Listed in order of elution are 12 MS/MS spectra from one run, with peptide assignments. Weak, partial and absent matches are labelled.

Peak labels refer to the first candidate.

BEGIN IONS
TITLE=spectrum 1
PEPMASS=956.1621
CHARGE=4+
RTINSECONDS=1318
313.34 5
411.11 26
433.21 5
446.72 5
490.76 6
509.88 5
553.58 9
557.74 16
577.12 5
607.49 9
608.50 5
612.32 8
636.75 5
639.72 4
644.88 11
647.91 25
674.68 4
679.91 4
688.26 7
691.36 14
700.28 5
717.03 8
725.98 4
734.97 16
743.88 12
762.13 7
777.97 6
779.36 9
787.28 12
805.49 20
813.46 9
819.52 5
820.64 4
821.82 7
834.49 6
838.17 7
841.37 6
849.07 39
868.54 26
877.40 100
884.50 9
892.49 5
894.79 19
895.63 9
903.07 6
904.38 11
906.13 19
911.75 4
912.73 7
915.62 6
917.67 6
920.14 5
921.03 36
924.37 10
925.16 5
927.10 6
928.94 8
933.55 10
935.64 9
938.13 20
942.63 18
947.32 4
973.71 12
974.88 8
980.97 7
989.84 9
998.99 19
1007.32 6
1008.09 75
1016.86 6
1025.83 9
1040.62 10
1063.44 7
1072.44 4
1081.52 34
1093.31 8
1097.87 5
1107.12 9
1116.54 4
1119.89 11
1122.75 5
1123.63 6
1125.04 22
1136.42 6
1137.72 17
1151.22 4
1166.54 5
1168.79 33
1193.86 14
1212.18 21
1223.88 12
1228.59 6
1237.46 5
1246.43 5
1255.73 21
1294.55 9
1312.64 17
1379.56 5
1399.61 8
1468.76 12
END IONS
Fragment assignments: [(607.49, "y4+"), (557.74, "y8++"), (644.88, "y10++ +SS"), (805.49, "y13++ +SM[Oxidation]S"), (849.07, "y14++ +S"), (877.40, "y15++ +G"), (921.03, "y16++ +S"), (1008.09, "y18++ +SS"), (1081.52, "y19++ +F"), (1125.04, "y20++ +S"), (1168.79, "y21++ +S"), (1212.18, "y22++ +S"), (1255.73, "y23++ +S"), (894.79, "y25+++ +TA"), (411.11, "b1+ +[TMT6plex]-T[Phospho]"), (779.36, "b5+"), (1312.64, "b10+"), (1399.61, "b11+ +S"), (1063.44, "b19++"), (1107.12, "b20++ +S"), (1223.88, "b22++ +SM[Oxidation]"), (998.99, "y18-H2O++"), (1294.55, "b10-H2O+"), (942.63, "b17-H3PO4++")]
Peptide: [TMT6plex]-T[Phospho]PPSSNSC[Carbamidomethyl]TASSSSFSSSGSSM[Oxidation]SSSQNQHGSSK[TMT6plex], probability 0.30; [TMT6plex]-TPPSSNS[Phospho]C[Carbamidomethyl]TASSSSFSSSGSSM[Oxidation]SSSQNQHGSSK[TMT6plex], probability 0.30; [TMT6plex]-TPPSS[Phospho]NSC[Carbamidomethyl]TASSSSFSSSGSSM[Oxidation]SSSQNQHGSSK[TMT6plex], probability 0.25; [TMT6plex]-TPPS[Phospho]SNSC[Carbamidomethyl]TASSSSFSSSGSSM[Oxidation]SSSQNQHGSSK[TMT6plex], probability 0.10
These differ only in where the modification sits.
Protein match: Mediator of RNA polymerase II transcription subunit 1 (MED1, Q15648)

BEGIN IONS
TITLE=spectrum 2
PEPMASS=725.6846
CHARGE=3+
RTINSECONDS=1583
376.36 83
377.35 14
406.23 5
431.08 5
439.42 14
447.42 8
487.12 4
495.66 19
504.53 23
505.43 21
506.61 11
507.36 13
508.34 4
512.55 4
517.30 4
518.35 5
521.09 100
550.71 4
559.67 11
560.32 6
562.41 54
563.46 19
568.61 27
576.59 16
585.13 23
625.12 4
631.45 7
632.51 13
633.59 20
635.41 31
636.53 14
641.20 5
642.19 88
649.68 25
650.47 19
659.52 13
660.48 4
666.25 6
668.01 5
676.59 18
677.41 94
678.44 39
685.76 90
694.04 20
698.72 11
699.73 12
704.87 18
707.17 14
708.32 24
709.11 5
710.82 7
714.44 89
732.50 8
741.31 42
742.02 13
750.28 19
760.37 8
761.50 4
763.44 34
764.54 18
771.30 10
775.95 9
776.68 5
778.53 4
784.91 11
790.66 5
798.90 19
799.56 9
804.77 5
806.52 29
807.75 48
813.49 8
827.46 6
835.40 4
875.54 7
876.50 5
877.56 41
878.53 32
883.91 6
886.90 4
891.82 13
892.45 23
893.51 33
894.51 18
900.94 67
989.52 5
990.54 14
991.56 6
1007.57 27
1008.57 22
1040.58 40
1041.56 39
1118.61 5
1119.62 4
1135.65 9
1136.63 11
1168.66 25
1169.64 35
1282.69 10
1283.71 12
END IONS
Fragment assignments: [(376.36, "y1+ +K[TMT6plex]"), (505.43, "y2+ +E"), (562.41, "y3+ +G"), (677.41, "y4+ +S[Formyl]"), (806.52, "y5+ +E"), (893.51, "y6+ +S"), (447.42, "y6++"), (1007.57, "y7+ +N"), (504.53, "y7++"), (1135.65, "y8+ +Q"), (568.61, "y8++"), (707.17, "y10++ +NY"), (507.36, "b2+ +[TMT6plex]-NY"), (635.41, "b3+ +Q"), (763.44, "b4+ +Q"), (877.56, "b5+ +N"), (1040.58, "b6+ +Y"), (1168.66, "b7+ +Q"), (585.13, "b7++"), (1282.69, "b8+ +N"), (642.19, "b8++"), (685.76, "b9++ +S"), (807.75, "b11++ +ES[Formyl]"), (875.54, "y6-H2O+"), (989.52, "y7-H2O+"), (990.54, "y7-NH3+"), (1118.61, "y8-NH3+"), (676.59, "b9-H2O++"), (377.35, "y1+ isotope"), (508.34, "b2+ isotope"), (563.46, "y3+ isotope"), (636.53, "b3+ isotope"), (678.44, "y4+ isotope"), (764.54, "b4+ isotope"), (894.51, "y6+ isotope"), (991.56, "y7-NH3+ isotope"), (1008.57, "y7+ isotope"), (1119.62, "y8-NH3+ isotope")]
Peptide: [TMT6plex]-NYQQNYQNSES[Formyl]GEK[TMT6plex], probability 0.85; [TMT6plex]-NYQQNYQNS[Formyl]ESGEK[TMT6plex], probability 0.05
These differ only in where the modification sits.
Molecular formula: C86[13C]8H141N23[15N]2O34
Precursor error: +1.7 ppm
Protein match: Y-box-binding protein 1 (YBX1, P67809)

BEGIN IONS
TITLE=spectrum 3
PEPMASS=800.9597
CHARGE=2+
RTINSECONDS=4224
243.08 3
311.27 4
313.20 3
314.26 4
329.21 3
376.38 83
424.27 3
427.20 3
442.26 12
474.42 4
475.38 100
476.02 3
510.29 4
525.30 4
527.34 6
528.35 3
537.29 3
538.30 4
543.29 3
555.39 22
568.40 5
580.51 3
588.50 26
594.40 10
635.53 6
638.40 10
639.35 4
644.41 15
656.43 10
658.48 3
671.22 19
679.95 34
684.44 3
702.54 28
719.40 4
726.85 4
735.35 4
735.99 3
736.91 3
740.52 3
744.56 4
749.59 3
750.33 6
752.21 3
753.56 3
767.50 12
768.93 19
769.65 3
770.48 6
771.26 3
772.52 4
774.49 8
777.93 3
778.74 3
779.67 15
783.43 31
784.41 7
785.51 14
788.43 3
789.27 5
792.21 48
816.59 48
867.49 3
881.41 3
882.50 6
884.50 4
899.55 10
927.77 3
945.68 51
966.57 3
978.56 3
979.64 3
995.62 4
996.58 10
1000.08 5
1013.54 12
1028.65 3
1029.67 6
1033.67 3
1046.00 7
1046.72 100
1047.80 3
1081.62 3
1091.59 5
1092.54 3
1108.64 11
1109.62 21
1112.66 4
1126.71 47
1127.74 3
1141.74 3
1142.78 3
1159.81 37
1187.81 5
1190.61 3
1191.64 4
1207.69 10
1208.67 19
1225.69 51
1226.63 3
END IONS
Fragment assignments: [(376.38, "y1+ +K[TMT6plex]"), (475.38, "y2+ +V"), (588.50, "y3+ +I"), (702.54, "y4+ +N"), (816.59, "y5+ +N"), (945.68, "y6+ +E"), (1046.72, "y7+ +T"), (1159.81, "y8+ +L"), (644.41, "y9++ +Q"), (679.95, "y10++ +A"), (314.26, "b3+ +LEA"), (442.26, "b4+ +Q"), (555.39, "b5+ +L"), (656.43, "b6+ +T"), (785.51, "b7+ +E"), (899.55, "b8+ +N"), (1013.54, "b9+ +N"), (1126.71, "b10+ +I"), (1225.69, "b11+ +V"), (1028.65, "y7-H2O+"), (1029.67, "y7-NH3+"), (1141.74, "y8-H2O+"), (424.27, "b4-H2O+"), (537.29, "b5-H2O+"), (538.30, "b5-NH3+"), (638.40, "b6-H2O+"), (767.50, "b7-H2O+"), (881.41, "b8-H2O+"), (882.50, "b8-NH3+"), (995.62, "b9-H2O+"), (996.58, "b9-NH3+"), (1108.64, "b10-H2O+"), (1109.62, "b10-NH3+"), (1207.69, "b11-H2O+"), (1208.67, "b11-NH3+"), (527.34, "a5+"), (792.21, "precursor-H2O++"), (1047.80, "y7+ isotope"), (1127.74, "b10+ isotope"), (1226.63, "b11+ isotope")]
Peptide: LEAQLTENNIVK[TMT6plex], probability 0.99
Molecular formula: C67[13C]4H122N17[15N]O23
Precursor error: +0.9 ppm
Protein match: Prefoldin subunit 6 (PFDN6, O15212)

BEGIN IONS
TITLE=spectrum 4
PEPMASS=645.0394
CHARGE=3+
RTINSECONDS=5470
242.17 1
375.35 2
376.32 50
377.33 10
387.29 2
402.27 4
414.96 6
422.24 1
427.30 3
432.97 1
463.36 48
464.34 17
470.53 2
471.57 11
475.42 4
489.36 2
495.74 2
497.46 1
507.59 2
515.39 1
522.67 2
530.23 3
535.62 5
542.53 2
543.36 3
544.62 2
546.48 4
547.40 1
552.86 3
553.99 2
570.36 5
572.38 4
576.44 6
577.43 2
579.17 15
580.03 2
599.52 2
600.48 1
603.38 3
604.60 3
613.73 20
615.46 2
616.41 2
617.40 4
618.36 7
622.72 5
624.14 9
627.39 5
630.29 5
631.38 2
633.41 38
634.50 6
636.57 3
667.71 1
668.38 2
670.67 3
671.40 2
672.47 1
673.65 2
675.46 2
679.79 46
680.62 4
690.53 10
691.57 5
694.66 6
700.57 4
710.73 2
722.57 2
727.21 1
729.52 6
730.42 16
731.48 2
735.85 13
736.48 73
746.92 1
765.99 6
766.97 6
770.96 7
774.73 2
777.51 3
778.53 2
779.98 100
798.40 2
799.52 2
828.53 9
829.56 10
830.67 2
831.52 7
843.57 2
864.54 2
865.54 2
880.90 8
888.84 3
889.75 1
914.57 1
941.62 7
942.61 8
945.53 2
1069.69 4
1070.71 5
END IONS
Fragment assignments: [(376.32, "y1+ +K[TMT6plex]"), (463.36, "y2+ +S"), (576.44, "y3+ +L"), (633.41, "y4+ +G"), (690.53, "y5+ +G"), (777.51, "y6+ +S"), (729.52, "b4+"), (828.53, "b5+ +V"), (941.62, "b6+ +I"), (471.57, "b6++"), (1069.69, "b7+ +Q"), (579.17, "b8++ +S"), (679.79, "b11++ +SGG"), (735.85, "b12++ +L"), (615.46, "y4-H2O+"), (377.33, "y1+ isotope"), (464.34, "y2+ isotope"), (577.43, "y3+ isotope"), (634.50, "y4+ isotope"), (691.57, "y5+ isotope")]
Peptide: [TMT6plex]-EQQ[Deamidated]IVIQSSGGLSK[TMT6plex], probability 0.50; [TMT6plex]-EQ[Deamidated]QIVIQSSGGLSK[TMT6plex], probability 0.45
These differ only in where the modification sits.
Protein match: Stress-70 protein, mitochondrial (HSPA9, P38646)

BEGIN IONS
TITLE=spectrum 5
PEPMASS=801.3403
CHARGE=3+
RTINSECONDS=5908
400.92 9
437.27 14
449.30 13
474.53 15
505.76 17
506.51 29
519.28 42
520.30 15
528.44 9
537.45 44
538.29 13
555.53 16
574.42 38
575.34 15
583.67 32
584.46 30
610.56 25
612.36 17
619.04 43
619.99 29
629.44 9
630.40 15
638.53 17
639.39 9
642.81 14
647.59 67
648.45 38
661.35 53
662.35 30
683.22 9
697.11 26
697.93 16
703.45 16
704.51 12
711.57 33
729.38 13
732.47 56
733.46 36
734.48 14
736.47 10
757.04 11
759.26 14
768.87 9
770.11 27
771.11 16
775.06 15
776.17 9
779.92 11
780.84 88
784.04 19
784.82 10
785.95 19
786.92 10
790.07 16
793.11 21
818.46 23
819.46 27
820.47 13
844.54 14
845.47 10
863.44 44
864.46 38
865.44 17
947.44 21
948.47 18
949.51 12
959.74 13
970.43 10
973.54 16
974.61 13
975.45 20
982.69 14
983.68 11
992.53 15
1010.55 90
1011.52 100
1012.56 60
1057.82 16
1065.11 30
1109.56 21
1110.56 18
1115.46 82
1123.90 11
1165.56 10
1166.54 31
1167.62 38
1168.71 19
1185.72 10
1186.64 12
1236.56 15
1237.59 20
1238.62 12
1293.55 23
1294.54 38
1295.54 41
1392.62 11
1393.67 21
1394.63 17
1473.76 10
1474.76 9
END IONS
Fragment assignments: none made
Peptide: unknown

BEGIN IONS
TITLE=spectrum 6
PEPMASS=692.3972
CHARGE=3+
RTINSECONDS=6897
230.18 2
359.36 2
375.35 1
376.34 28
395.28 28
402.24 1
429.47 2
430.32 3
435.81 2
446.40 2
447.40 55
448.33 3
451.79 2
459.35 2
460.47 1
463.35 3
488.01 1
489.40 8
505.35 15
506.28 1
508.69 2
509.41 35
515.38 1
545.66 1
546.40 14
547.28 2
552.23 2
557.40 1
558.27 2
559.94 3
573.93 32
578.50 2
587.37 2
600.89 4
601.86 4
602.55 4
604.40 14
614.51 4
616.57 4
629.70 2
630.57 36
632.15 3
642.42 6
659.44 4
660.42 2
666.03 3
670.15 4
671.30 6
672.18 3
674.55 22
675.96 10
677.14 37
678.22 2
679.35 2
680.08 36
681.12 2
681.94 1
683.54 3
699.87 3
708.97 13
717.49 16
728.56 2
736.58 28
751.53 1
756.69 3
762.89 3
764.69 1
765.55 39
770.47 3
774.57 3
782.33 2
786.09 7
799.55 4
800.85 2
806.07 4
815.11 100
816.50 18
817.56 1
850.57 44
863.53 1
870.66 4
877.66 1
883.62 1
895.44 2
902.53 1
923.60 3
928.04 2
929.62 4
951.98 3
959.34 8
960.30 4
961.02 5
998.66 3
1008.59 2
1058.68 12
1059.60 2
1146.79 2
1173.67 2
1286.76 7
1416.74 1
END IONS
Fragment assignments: [(505.35, "y5+"), (604.40, "y6+ +V"), (717.49, "y7+ +L"), (816.50, "y8+ +V"), (929.62, "y9+ +I"), (1058.68, "y10+ +E"), (1173.67, "y11+ +D"), (1286.76, "y12+ +I"), (674.55, "b2+ +[TMT6plex]-K[TMT6plex]S"), (395.28, "b3++ +D"), (509.41, "b5++ +ID"), (573.93, "b6++ +E"), (630.57, "b7++ +I"), (680.08, "b8++ +V"), (736.58, "b9++ +L"), (786.09, "b10++ +V"), (430.32, "y4-H2O+"), (799.55, "y8-NH3+"), (578.50, "y11-H2O++"), (506.28, "y5+ isotope"), (817.56, "y8+ isotope"), (1059.60, "y10+ isotope")]
Peptide: [TMT6plex]-K[TMT6plex]SDIDEIVLVGGS[Formyl]TR, probability 0.45; [TMT6plex]-K[TMT6plex]SDIDEIVLVGGST[Formyl]R, probability 0.40
These differ only in where the modification sits.
Protein match: Endoplasmic reticulum chaperone BiP (HSPA5, P11021)

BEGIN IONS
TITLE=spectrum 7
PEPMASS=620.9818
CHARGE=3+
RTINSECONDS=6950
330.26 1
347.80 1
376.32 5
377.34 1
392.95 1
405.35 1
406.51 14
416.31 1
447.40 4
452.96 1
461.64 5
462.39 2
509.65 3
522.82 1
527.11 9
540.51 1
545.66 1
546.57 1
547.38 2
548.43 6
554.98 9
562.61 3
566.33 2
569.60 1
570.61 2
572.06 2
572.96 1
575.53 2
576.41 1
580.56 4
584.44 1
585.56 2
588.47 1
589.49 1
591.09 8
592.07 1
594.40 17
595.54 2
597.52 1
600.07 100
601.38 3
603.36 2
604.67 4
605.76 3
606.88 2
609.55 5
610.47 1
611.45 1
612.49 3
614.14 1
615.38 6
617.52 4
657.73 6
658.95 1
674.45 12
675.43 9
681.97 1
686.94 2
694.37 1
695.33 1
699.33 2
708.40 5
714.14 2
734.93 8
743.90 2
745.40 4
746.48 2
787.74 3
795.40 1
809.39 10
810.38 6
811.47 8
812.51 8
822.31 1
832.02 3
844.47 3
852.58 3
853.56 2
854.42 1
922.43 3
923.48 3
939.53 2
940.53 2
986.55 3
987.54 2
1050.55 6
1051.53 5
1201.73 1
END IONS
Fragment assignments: [(548.43, "y4+"), (617.52, "y5+ +S[Dehydrated]"), (674.45, "y6+ +G"), (811.47, "y7+ +H"), (406.51, "y7++"), (527.11, "y9++ +LQ"), (809.39, "b5+"), (922.43, "b6+ +L"), (1050.55, "b7+ +Q"), (594.40, "b8++ +H"), (810.38, "b5+ isotope")]
Peptide: [TMT6plex]-GEMM[Oxidation]DLQHGS[Dehydrated]LFLR, probability 0.80; [TMT6plex]-GEM[Oxidation]MDLQHGS[Dehydrated]LFLR, probability 0.05
These differ only in where the modification sits.
Protein match: L-lactate dehydrogenase A chain (LDHA, P00338)

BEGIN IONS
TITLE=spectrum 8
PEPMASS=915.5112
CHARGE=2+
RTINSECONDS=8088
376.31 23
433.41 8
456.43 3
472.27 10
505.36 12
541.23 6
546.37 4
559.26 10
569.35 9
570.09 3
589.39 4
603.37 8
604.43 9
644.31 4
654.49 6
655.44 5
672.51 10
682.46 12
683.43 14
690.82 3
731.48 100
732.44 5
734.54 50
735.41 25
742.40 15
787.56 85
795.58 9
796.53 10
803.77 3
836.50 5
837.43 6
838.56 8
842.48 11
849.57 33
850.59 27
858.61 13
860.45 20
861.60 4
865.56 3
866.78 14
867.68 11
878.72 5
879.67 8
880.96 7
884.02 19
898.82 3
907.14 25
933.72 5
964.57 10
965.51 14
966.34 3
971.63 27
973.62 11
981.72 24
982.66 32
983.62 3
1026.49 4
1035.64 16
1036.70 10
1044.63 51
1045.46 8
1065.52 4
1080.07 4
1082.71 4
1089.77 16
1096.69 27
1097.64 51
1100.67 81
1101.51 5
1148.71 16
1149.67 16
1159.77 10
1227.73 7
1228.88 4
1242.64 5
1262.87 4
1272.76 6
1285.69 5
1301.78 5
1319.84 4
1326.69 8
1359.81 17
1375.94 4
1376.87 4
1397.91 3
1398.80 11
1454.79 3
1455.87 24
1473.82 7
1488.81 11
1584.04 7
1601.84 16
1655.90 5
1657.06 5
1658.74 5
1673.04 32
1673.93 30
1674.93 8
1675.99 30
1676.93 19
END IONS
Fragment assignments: [(376.31, "y1+ +K[TMT6plex]"), (433.41, "y2+ +G"), (546.37, "y3+ +L"), (603.37, "y4+ +G"), (734.54, "y5+ +M"), (849.57, "y6+ +D"), (964.57, "y7+ +D"), (1035.64, "y8+ +A"), (1148.71, "y9+ +L"), (1375.94, "y12+ +GGI"), (569.35, "b4+"), (682.46, "b5+ +I"), (795.58, "b6+ +L"), (981.72, "b8+ +AD"), (1096.69, "b9+ +D"), (1227.73, "b10+ +M"), (1397.91, "b12+ +GL"), (1454.79, "b13+ +G"), (1301.78, "y11-NH3+"), (654.49, "a5+"), (735.41, "y5+ isotope"), (1036.70, "y8+ isotope"), (1228.88, "b10+ isotope"), (1376.87, "y12+ isotope")]
Peptide: [TMT6plex]-PQGGILADDMGLGK[TMT6plex], probability 0.99
Molecular formula: C74[13C]8H138N18[15N]2O24S
Precursor error: -2.4 ppm
Protein match: Transcription termination factor 2 (TTF2, Q9UNY4)

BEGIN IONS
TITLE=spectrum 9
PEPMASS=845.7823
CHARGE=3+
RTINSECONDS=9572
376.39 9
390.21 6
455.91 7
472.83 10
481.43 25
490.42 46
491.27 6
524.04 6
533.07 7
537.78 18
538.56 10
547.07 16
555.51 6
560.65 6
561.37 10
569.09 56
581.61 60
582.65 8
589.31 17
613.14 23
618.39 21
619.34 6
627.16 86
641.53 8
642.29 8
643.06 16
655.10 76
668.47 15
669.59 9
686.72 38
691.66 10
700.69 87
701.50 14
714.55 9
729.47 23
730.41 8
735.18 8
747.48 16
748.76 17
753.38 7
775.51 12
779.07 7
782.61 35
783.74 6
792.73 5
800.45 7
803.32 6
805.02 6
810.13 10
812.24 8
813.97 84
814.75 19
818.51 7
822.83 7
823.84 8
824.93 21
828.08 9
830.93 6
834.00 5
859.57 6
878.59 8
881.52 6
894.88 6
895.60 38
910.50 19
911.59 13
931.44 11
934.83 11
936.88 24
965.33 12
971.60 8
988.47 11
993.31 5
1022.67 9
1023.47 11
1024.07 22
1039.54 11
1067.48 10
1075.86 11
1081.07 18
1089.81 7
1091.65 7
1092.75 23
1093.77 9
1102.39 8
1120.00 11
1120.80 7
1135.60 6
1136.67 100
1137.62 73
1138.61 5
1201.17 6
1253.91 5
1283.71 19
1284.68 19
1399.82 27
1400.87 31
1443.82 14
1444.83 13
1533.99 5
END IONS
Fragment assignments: [(376.39, "y1+ +K[TMT6plex]"), (490.42, "y2+ +N"), (561.37, "y3+ +A"), (618.39, "y4+ +G"), (747.48, "y5+ +T[Formyl]"), (910.50, "y6+ +Y"), (455.91, "y6++"), (1039.54, "y7+ +E"), (1136.67, "y8+ +P"), (569.09, "y8++"), (1283.71, "y9+ +F"), (1443.82, "y10+ +C[Carbamidomethyl]"), (779.07, "y11++ +I"), (934.83, "y14++ +PLT"), (581.61, "b3+ +[TMT6plex]-ITH"), (668.47, "b4+ +S"), (878.59, "b6+ +PL"), (1092.75, "b8+ +TI"), (547.07, "b8++"), (627.16, "b9++ +C[Carbamidomethyl]"), (1399.82, "b10+ +F"), (700.69, "b10++"), (1023.47, "b16++"), (729.47, "y5-H2O+"), (691.66, "b10-H2O++"), (491.27, "y2+ isotope"), (582.65, "b3+ isotope"), (619.34, "y4+ isotope"), (730.41, "y5-H2O+ isotope"), (911.59, "y6+ isotope"), (1093.77, "b8+ isotope"), (1137.62, "y8+ isotope"), (1284.68, "y9+ isotope"), (1444.83, "y10+ isotope")]
Peptide: [TMT6plex]-ITHSPLTIC[Carbamidomethyl]FPEYT[Formyl]GANK[TMT6plex], probability 0.90
Molecular formula: C109[13C]8H181N25[15N]2O33S
Precursor error: +0.2 ppm
Protein match: Guanine nucleotide-binding protein G(i) subunit alpha-2 (GNAI2, P04899)

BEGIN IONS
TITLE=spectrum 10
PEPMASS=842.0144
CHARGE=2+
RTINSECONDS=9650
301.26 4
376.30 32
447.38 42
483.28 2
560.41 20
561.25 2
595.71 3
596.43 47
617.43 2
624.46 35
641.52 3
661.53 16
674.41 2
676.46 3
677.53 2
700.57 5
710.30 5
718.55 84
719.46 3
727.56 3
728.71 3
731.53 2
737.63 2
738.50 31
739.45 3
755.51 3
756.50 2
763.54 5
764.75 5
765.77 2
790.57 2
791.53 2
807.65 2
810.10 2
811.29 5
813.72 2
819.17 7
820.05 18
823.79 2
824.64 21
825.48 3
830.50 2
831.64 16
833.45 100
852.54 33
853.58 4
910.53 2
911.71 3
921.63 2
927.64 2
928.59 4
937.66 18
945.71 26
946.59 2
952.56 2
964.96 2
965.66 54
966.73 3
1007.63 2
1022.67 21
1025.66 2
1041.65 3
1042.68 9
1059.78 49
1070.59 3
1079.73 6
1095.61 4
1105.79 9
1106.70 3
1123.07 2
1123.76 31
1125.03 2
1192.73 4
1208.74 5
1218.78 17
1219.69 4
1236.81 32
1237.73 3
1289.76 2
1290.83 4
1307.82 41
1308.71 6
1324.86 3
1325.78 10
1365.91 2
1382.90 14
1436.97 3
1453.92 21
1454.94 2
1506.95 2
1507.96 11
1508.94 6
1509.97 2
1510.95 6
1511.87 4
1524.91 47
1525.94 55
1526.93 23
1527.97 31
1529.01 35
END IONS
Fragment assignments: [(376.30, "y1+ +K[TMT6plex]"), (447.38, "y2+ +A"), (560.41, "y3+ +I"), (661.53, "y4+ +T"), (718.55, "y5+ +G"), (831.64, "y6+ +L"), (945.71, "y7+ +N"), (1059.78, "y8+ +N"), (1382.90, "y11+ +D[Dehydrated]LI"), (301.26, "b1+ +[TMT6plex]-A"), (624.46, "b4+ +D[Dehydrated]LI"), (738.50, "b5+ +N"), (852.54, "b6+ +N"), (965.66, "b7+ +L"), (1022.67, "b8+ +G"), (1123.76, "b9+ +T"), (1236.81, "b10+ +I"), (1307.82, "b11+ +A"), (700.57, "y5-H2O+"), (927.64, "y7-H2O+"), (928.59, "y7-NH3+"), (1041.65, "y8-H2O+"), (1042.68, "y8-NH3+"), (1365.91, "y11-NH3+"), (1105.79, "b9-H2O+"), (1218.78, "b10-H2O+"), (1289.76, "b11-H2O+"), (1290.83, "b11-NH3+"), (596.43, "a4+"), (824.64, "a6+"), (937.66, "a7+"), (833.45, "precursor-H2O++"), (561.25, "y3+ isotope"), (719.46, "y5+ isotope"), (739.45, "b5+ isotope"), (853.58, "b6+ isotope"), (946.59, "y7+ isotope"), (966.73, "b7+ isotope"), (1237.73, "b10+ isotope"), (1308.71, "b11+ isotope")]
Peptide: [TMT6plex]-AD[Dehydrated]LINNLGTIAK[TMT6plex], probability 0.85
Molecular formula: C70[13C]8H133N17[15N]2O21
Precursor error: +0.6 ppm

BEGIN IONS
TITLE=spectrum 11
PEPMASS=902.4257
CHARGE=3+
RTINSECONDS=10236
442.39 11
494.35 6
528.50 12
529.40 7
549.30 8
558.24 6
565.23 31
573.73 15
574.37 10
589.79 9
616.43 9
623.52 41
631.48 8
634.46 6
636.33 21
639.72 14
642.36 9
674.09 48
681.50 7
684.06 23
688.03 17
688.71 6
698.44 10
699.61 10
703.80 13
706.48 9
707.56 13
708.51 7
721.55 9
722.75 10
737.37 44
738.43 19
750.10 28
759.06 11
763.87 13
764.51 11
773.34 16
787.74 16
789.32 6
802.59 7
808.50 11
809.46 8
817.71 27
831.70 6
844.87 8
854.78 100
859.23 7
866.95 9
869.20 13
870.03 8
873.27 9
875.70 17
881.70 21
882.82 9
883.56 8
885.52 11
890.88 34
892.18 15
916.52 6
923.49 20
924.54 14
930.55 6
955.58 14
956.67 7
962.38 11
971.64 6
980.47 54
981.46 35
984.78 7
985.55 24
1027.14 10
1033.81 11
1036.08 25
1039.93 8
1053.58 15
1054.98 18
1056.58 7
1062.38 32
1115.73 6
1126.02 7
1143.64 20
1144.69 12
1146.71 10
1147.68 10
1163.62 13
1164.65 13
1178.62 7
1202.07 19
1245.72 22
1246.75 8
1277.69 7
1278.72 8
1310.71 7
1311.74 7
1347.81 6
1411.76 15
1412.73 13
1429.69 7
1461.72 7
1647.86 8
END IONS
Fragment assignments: [(565.23, "y4+"), (636.33, "y5+ +A"), (737.37, "y6+ +T"), (923.49, "y7+ +W"), (980.47, "y8+ +G"), (1143.64, "y9+ +Y"), (442.39, "b2+ +[TMT6plex]-LV"), (529.40, "b3+ +S"), (616.43, "b4+ +S"), (1146.71, "b8+"), (1245.72, "b9+ +V"), (674.09, "b10++ +T"), (1461.72, "b11+ +S[Formyl]"), (892.18, "b14++ +TYG"), (854.78, "b13-H2O++"), (1062.38, "b17-H2O++"), (738.43, "y6+ isotope"), (924.54, "y7+ isotope"), (981.46, "y8+ isotope"), (1144.69, "y9+ isotope"), (1246.75, "b9+ isotope")]
Peptide: [TMT6plex]-LVSSPC[Carbamidomethyl]C[Carbamidomethyl]IVTS[Formyl]TYGWTANM[Oxidation]ER, probability 0.40; [TMT6plex]-LVSSPC[Carbamidomethyl]C[Carbamidomethyl]IVT[Formyl]STYGWTANM[Oxidation]ER, probability 0.40; [TMT6plex]-LVSSPC[Carbamidomethyl]C[Carbamidomethyl]IVTST[Formyl]YGWTANM[Oxidation]ER, probability 0.10
These differ only in where the modification sits.
Protein match: Heat shock protein HSP 90-beta (HSP90AB1, P08238)

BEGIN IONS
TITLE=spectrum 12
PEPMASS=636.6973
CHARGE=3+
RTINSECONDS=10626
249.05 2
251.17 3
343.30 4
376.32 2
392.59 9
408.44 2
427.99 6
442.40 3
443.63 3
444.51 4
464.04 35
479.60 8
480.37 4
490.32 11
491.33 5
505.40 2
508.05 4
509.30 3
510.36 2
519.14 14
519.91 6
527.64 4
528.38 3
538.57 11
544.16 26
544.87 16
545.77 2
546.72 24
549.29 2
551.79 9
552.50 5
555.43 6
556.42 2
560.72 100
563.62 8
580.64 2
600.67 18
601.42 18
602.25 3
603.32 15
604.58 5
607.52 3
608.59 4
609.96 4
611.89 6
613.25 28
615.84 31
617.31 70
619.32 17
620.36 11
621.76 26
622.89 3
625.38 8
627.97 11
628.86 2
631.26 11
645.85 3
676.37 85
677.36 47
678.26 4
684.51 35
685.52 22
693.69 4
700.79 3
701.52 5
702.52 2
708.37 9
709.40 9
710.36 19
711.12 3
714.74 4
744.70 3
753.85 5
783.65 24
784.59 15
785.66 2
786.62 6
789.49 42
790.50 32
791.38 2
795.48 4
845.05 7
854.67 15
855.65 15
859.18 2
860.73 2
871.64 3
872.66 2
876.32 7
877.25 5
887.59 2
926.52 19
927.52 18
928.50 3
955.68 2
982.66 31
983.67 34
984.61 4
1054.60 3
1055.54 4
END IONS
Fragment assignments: [(490.32, "y4+"), (619.32, "y5+ +E"), (676.37, "y6+ +G"), (789.49, "y7+ +L"), (926.52, "y8+ +H"), (464.04, "y8++"), (1054.60, "y9+ +Q"), (613.25, "y11++ +VA"), (343.30, "b1+ +[TMT6plex]-L"), (442.40, "b2+ +V"), (555.43, "b3+ +L"), (684.51, "b4+ +E"), (854.67, "b6+ +VA"), (982.66, "b7+ +Q"), (560.72, "b8++ +H"), (617.31, "b9++ +L"), (710.36, "b11++ +GE"), (601.42, "y5-H2O+"), (783.65, "y14++ or b5+"), (556.42, "b3+ isotope"), (602.25, "y5-H2O+ isotope")]
Peptide: [TMT6plex]-LVLEVAQHLGEST[Formyl]VR, probability 0.55; [TMT6plex]-LVLEVAQHLGES[Formyl]TVR, probability 0.35
These differ only in where the modification sits.
Protein match: ATP synthase F(1) complex subunit beta, mitochondrial (ATP5F1B, P06576)

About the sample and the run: The sample was taken from Homo sapiens. Sample conditions: run type: fraction series; strain: Jurkat; material: cells; health: T-cell acute lymphoblastic leukemia cell line; time: 4 hours; tmt channels: vehicle (DMSO) x3, ALV1 1 µM, ALV2 1 µM; fraction: 12. Protease for the digest: trypsin. Acquisition: CID on Orbitrap Fusion Lumos. Fragments were measured at unit resolution, so match them within 0.5 m/z.